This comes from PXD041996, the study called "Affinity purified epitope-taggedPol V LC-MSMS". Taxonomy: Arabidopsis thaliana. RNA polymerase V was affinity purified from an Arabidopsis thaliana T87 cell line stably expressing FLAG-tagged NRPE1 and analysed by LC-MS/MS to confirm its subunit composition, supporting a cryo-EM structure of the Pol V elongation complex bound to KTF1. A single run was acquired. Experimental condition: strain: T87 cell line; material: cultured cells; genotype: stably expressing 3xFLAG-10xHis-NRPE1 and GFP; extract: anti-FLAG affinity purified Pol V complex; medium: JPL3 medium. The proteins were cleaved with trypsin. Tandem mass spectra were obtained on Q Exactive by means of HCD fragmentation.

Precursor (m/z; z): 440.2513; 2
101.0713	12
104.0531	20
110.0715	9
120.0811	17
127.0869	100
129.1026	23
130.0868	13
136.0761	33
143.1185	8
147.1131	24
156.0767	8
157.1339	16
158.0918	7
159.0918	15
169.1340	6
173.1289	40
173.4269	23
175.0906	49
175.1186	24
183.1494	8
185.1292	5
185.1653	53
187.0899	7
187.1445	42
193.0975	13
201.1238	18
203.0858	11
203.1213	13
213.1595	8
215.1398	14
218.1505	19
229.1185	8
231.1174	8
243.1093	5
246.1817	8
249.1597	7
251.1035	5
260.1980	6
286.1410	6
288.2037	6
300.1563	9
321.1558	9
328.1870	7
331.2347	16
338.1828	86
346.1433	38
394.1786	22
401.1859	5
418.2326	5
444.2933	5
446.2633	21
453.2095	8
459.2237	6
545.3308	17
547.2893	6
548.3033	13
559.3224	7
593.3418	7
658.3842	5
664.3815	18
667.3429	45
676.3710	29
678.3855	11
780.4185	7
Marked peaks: y1 175.12, y2 338.18, y3 453.21, y5 667.34, y6 780.42, b2 213.16, y1-NH3 158.09, y2-NH3 321.16, a2 185.17, imm. Y 136.08
Best candidate: VITLDYR (confidence 95%)
Formula: C40H66N10O12; Calculated mass: 878.4862 Da; Precursor mass error: +2.1 ppm; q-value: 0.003; Precursor neutral mass: 878.488 Da; Order taken from the database: T3-L4